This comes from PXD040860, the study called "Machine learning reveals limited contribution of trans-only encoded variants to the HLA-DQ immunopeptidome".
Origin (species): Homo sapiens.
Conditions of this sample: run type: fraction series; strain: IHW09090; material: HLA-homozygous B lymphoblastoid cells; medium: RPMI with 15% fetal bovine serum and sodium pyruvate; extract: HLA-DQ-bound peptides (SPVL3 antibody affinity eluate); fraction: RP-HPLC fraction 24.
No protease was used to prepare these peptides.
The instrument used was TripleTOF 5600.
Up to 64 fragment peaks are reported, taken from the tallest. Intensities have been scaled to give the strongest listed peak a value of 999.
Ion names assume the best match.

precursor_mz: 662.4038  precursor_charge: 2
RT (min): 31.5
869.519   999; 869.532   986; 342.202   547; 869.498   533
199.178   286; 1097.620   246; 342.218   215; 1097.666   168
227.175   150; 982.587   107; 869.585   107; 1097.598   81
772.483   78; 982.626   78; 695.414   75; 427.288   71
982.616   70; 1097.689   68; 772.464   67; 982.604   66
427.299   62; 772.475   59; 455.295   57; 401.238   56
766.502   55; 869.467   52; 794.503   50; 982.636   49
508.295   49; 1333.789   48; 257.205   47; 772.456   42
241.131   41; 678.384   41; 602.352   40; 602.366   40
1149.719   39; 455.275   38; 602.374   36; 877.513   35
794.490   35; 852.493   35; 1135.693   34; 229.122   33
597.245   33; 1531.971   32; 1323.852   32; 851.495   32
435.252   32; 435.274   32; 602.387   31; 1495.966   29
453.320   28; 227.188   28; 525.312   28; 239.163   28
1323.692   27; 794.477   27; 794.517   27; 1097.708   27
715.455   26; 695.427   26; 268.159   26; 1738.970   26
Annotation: {"y6+": 602.37, "y7+ +I": 715.46, "y8+ +G": 772.46, "y9+ +P": 869.52, "y10+ +L": 982.60, "y11+ +D": 1097.62, "b2+ +LI": 227.18, "b3+ +D": 342.20, "b4+ +L": 455.30, "b11+": 1149.72, "y9-H2O+": 851.50, "y9-NH3+": 852.49, "a2+": 199.18, "a4+": 427.29, "internal PGITR": 525.31}
Ranked matches:
1. LIDLPGITRVAVG: very strong, 99%
Molecular formula: C60H106N16O17 | Calculated mass: 1322.7922 Da | Precursor mass error: +0.6 ppm | Protein: Interferon-induced GTP-binding protein Mx1 (MX1, P20591) | Organism: Homo sapiens | Order not shown by the fragments: T8-A11, V12-G13